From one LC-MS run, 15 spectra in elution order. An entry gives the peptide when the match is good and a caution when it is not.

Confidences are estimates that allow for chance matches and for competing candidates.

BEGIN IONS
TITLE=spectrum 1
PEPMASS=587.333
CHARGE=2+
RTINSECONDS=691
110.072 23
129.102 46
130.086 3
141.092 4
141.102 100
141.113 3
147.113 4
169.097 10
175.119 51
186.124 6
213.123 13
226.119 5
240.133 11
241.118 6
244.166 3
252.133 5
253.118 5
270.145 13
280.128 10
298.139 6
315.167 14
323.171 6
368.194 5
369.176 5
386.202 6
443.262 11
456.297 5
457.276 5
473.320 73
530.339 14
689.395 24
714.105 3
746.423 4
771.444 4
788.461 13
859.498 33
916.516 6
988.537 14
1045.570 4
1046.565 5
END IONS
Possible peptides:
1. (cam)-KEAVTDGLKR 0.70
2. K(cam)EAVTDGLKR 0.05
3. none of these 0.25
Localization is not certain.
Fragment ions, assuming the first:
ion	m/z
y(1)	175.119
b(1)	186.124
b(2)-NH3	298.139
b(2)	315.167
b(3)-H2O	368.194
b(3)-NH3	369.176
b(3)	386.202
y(4)-NH3	456.297
y(4)	473.320
y(6)	689.395
y(7)-NH3	771.444
y(7)	788.461
y(8)	859.498
y(9)	988.537

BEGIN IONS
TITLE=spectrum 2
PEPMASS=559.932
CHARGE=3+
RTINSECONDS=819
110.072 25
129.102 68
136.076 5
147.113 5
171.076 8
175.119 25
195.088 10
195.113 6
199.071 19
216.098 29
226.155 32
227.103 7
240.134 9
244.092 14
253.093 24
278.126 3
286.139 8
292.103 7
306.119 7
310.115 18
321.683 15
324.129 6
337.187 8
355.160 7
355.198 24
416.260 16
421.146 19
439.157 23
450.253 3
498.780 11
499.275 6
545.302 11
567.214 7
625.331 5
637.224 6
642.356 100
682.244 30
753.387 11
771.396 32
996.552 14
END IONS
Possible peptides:
1. (cam)-GEEGHDPKEPEQLR 0.70
2. none of these 0.30
Fragment ions:
ion	m/z
immonium H	110.072
y(1)	175.119
GH internal	195.088
a(2)	216.098
PK internal	226.155
EP internal	227.103
b(2)	244.092
HD internal	253.093
EGH-H2O internal	306.119
GHD internal	310.115
y(5)²⁺	321.683
EGH internal	324.129
PKE-H2O internal	337.187
PEQ internal	355.160
PKE internal	355.198
y(3)	416.260
EGHD internal	439.157
y(7)²⁺	450.253
y(8)²⁺	498.780
y(4)	545.302
b(5)	567.214
y(5)-NH3	625.331
y(5)	642.356
b(6)	682.244
y(6)-H2O	753.387
y(6)	771.396
y(8)	996.552

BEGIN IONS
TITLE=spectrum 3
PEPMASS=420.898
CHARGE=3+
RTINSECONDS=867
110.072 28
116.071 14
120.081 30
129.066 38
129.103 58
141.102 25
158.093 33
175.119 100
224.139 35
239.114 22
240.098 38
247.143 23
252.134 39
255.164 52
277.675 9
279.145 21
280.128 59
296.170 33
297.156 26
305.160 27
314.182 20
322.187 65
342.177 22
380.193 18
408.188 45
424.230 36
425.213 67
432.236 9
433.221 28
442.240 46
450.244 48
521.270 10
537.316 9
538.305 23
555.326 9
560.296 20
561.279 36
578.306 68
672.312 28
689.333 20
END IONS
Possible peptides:
1. (cam)-QKQLQQQFR 0.75
2. none of these 0.25
Fragment ions:
ion	m/z
immonium F	120.081
a(1)	158.093
y(1)	175.119
b(2)-H2O	296.170
b(2)-NH3	297.156
y(2)-NH3	305.160
b(2)	314.182
y(2)	322.187
b(3)-H2O	424.230
b(3)-NH3	425.213
y(3)-H2O	432.236
y(3)-NH3	433.221
b(3)	442.240
y(3)	450.244
b(4)-H2O	537.316
y(8)²⁺	538.305
b(4)	555.326
y(4)-H2O	560.296
y(4)-NH3	561.279
y(4)	578.306
y(5)-NH3	689.333

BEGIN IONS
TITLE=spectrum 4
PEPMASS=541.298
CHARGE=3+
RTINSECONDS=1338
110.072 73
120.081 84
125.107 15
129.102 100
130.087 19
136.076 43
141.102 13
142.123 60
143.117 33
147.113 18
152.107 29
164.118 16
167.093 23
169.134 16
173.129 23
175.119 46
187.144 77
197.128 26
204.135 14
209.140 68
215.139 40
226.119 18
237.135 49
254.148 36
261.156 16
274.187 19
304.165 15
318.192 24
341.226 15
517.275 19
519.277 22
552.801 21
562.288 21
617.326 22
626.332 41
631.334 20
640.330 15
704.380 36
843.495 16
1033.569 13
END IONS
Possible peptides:
1. LTGVFAPRPSTGPH(cam)K 0.35
2. none of these 0.65
Fragment ions:
ion	m/z
immonium H	110.072
immonium F	120.081
y(1)-H2O	129.102
y(1)-NH3	130.087
y(1)	147.113
a(2)	187.144
b(2)-H2O	197.128
b(2)	215.139
b(3)-H2O	254.148
GVF internal	304.165
y(9)²⁺	517.275
y(10)²⁺	552.801
y(11)-H2O²⁺	617.326
y(11)²⁺	626.332
y(13)²⁺	704.380
y(9)	1033.569

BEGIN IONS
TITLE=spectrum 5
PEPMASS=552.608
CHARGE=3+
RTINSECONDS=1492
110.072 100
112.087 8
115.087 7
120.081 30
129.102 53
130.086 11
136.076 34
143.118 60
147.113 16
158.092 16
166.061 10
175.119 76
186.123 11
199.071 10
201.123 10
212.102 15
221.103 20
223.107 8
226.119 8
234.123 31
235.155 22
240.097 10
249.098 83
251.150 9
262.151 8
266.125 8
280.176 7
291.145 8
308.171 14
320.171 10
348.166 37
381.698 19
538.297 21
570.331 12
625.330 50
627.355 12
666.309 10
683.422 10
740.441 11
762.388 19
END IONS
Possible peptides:
1. (cam)-IHQESELHSYLSR 0.45
2. IH(cam)QESELHSYLSR 0.20
3. none of these 0.35
Localization is not certain.
Fragment ions, assuming the first:
ion	m/z
immonium H	110.072
immonium R-NH3	112.087
immonium Y	136.076
a(1)	143.118
y(1)-NH3	158.092
y(1)	175.119
LS internal	201.123
LH internal	251.150
y(2)	262.151
HQ internal	266.125
a(2)	280.176
b(2)	308.171
y(6)²⁺	381.698
y(4)	538.297
y(5)	625.330
y(11)-NH3²⁺	666.309
y(6)	762.388

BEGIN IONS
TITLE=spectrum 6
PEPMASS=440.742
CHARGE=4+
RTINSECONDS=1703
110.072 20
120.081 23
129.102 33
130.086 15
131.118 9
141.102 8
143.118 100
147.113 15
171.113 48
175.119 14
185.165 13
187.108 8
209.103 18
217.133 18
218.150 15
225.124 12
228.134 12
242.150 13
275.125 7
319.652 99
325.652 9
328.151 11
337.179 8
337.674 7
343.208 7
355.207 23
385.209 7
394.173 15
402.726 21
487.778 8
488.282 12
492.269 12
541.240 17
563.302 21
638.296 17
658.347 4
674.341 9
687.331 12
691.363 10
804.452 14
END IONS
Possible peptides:
1. (cam)-SKVDEAVAVLQAHHAK 0.70
2. none of these 0.30
Fragment ions:
ion	m/z
immonium H	110.072
y(1)-H2O	129.102
y(1)-NH3	130.086
y(1)	147.113
y(2)	218.150
AVA internal	242.150
y(6)-NH3²⁺	337.674
y(3)	355.207
y(7)²⁺	402.726
y(9)²⁺	487.778
y(4)	492.269
y(5)	563.302
y(6)-NH3	674.341
b(6)	687.331
y(6)	691.363
y(7)	804.452

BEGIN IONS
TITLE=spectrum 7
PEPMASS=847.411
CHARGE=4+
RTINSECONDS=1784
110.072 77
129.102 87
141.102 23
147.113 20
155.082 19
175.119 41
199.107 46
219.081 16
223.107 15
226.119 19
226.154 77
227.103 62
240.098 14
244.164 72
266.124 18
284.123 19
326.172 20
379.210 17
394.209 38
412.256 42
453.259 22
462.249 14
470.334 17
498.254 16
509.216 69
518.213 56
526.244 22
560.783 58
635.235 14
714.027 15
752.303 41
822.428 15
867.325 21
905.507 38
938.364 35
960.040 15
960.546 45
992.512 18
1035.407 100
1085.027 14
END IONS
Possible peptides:
1. M(ox)ALGHPQLQQVTSPSRPSHAVIPADQDC(cam)SSR 0.90
Mods: oxidation on M1 and carbamidomethylation on C28
Molecular formula: C140H228N46O48S2
Fragment ions:
ion	m/z
immonium H	110.072
b(2)-CH4SO	155.082
y(1)	175.119
b(2)	219.081
PQ internal	226.119
PAD internal	284.123
ALGH internal	379.210
b(5)-CH4SO	462.249
y(4)	509.216
y(9)²⁺	518.213
b(5)	526.244
b(10)²⁺	560.783
b(20)³⁺	714.027
y(6)	752.303
y(7)	867.325
y(8)	938.364
b(9)	992.512
y(9)	1035.407

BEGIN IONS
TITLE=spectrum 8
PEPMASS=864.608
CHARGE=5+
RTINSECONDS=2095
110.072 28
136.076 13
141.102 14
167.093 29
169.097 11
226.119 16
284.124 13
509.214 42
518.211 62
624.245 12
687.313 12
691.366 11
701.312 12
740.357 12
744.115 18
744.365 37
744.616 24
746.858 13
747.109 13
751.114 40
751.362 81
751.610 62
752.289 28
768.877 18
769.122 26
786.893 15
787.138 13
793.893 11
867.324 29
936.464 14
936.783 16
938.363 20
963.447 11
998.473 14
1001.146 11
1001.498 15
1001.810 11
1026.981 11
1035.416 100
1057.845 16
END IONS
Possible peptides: none found

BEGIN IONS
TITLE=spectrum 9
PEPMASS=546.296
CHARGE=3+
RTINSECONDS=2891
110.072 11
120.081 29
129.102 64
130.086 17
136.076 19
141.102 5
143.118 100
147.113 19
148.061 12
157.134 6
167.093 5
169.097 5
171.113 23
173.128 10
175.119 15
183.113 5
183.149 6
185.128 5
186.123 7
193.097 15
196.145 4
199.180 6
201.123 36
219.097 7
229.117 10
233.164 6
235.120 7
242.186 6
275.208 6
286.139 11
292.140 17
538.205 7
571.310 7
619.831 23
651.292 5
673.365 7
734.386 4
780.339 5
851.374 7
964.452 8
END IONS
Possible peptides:
1. AVDIPH(cam)MDIEALKK 0.20
2. AVDIPHM(cam)DIEALKK 0.10
3. none of these 0.70
Localization is not certain.
Fragment ions, assuming the first:
ion	m/z
immonium H	110.072
y(1)-H2O	129.102
y(1)-NH3	130.086
a(2)	143.118
y(1)	147.113
b(2)	171.113
y(2)	275.208
b(3)	286.139
PH(cam)MD internal	538.205
y(9)²⁺	571.310
y(10)²⁺	619.831
PH(cam)MDI internal	651.292
PH(cam)MDIE internal	780.339

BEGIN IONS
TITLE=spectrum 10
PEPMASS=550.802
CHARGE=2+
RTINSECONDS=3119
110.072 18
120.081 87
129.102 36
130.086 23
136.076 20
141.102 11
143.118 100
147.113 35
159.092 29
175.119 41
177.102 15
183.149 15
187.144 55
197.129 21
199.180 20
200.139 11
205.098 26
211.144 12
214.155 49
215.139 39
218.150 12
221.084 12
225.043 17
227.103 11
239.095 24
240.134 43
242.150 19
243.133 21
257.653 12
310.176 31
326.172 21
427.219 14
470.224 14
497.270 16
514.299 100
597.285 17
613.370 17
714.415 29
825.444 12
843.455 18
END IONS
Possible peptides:
1. (carb)-TLETVPLER 0.90
Mods: carbamylation on the N-terminus
Molecular formula: C47H81N13O17
Fragment ions:
ion	m/z
y(1)	175.119
b(2)-H2O	240.134
y(4)²⁺	257.653
ETVP internal	427.219
b(4)-H2O	470.224
y(4)-NH3	497.270
y(4)	514.299
y(5)	613.370
y(6)	714.415
y(7)-H2O	825.444
y(7)	843.455

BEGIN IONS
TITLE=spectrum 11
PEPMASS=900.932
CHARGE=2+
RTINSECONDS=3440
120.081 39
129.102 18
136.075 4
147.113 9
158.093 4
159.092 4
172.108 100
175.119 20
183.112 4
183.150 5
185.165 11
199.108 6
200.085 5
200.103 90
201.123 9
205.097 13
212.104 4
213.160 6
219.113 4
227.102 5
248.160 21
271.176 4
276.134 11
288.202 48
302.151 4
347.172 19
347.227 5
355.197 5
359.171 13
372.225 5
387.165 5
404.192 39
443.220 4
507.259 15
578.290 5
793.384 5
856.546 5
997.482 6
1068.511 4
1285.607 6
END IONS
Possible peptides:
1. (cam)-AAFGLSEAGFNTAC(cam)VTK 0.75
2. none of these 0.25
Fragment ions:
ion	m/z
immonium F	120.081
y(1)-H2O	129.102
y(1)	147.113
a(2)	172.108
LS-H2O internal	183.112
b(2)	200.103
LS internal	201.123
FG internal	205.097
AF internal	219.113
y(2)	248.160
AFG internal	276.134
b(3)	347.172
y(3)	347.227
b(4)	404.192
y(4)	507.259
y(5)	578.290
y(7)	793.384
y(9)	997.482
y(10)	1068.511

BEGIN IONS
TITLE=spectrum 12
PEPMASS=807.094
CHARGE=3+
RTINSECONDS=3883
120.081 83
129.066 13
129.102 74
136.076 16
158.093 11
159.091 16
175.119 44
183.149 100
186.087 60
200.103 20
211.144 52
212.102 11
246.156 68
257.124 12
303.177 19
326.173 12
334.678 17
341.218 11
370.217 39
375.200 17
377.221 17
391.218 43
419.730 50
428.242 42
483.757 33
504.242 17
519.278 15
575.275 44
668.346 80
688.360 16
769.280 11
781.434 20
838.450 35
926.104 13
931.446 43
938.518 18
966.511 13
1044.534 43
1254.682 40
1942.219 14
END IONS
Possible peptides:
1. (cam)-VGRPSNIGQAQPIIDQLAEEAR 0.75
2. none of these 0.25
Fragment ions:
ion	m/z
a(1)	129.102
y(1)-NH3	158.093
y(1)	175.119
PI-CO internal	183.149
GQ internal	186.087
QA internal	200.103
PI internal	211.144
y(2)	246.156
GQA internal	257.124
b(6)²⁺	334.678
b(3)	370.217
y(3)	375.200
b(7)²⁺	391.218
b(8)²⁺	419.730
b(9)²⁺	483.757
y(4)	504.242
b(10)²⁺	519.278
y(5)	575.275
b(6)	668.346
y(6)	688.360
b(7)	781.434
b(8)	838.450
y(8)	931.446
a(9)	938.518
b(9)	966.511
y(9)	1044.534
y(11)	1254.682

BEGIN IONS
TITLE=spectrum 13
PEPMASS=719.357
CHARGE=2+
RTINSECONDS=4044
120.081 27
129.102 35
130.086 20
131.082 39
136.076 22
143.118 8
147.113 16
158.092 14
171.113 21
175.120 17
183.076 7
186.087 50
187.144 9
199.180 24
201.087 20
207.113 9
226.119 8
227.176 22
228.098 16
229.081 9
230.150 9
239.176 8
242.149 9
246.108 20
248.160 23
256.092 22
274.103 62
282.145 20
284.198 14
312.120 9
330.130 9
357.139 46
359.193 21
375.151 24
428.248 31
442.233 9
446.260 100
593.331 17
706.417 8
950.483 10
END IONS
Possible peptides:
1. (cam)-TDTLEDLFPTTK 0.70
2. none of these 0.30
Fragment ions:
ion	m/z
immonium F	120.081
y(1)-H2O	129.102
y(1)-NH3	130.086
a(1)	131.082
y(1)	147.113
y(2)-H2O	230.150
a(2)	246.108
y(2)	248.160
b(2)-H2O	256.092
b(2)	274.103
b(3)-H2O	357.139
b(3)	375.151
y(4)-H2O	428.248
y(4)	446.260
y(5)	593.331
y(6)	706.417
y(8)	950.483

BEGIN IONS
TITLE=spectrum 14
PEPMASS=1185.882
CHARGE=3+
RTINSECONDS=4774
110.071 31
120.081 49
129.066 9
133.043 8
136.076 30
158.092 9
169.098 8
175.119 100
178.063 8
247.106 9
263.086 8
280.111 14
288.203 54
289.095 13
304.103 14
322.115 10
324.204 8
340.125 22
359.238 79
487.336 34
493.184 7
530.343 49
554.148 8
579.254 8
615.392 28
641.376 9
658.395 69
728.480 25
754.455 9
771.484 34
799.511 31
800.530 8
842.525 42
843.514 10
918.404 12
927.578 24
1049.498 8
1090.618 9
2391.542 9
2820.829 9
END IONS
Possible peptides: unknown

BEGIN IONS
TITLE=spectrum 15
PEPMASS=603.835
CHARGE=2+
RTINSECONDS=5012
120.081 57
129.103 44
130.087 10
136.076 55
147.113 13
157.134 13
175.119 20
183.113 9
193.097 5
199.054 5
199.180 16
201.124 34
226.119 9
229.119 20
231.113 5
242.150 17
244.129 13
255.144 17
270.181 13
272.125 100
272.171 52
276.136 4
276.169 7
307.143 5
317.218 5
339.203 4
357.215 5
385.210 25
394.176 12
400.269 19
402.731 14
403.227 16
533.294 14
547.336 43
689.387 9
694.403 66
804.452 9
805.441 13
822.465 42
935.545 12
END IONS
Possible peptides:
1. (carb)-DLLQFFKPR 0.85
2. none of these 0.15
Mods: carbamylation on the N-terminus
Molecular formula: C57H87N15O14
Fragment ions:
ion	m/z
immonium F	120.081
y(1)	175.119
LQ internal	242.150
a(2)	244.129
y(2)-NH3	255.144
b(2)	272.125
y(2)	272.171
QF internal	276.136
FK internal	276.169
a(3)	357.215
b(3)	385.210
y(3)	400.269
y(6)-NH3²⁺	403.227
y(4)	547.336
y(5)	694.403
y(6)-NH3	805.441
y(6)	822.465
y(7)	935.545

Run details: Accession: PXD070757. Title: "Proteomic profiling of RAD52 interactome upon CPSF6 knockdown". Sample organism: Homo sapiens. The sample: strain: HEK293T; material: cells; treatment: RAD52-FLAG bait; extract: anti-FLAG immunoprecipitation. Enzyme used for proteolysis: trypsin. Fragmentation was carried out by HCD, with Q Exactive as the instrument.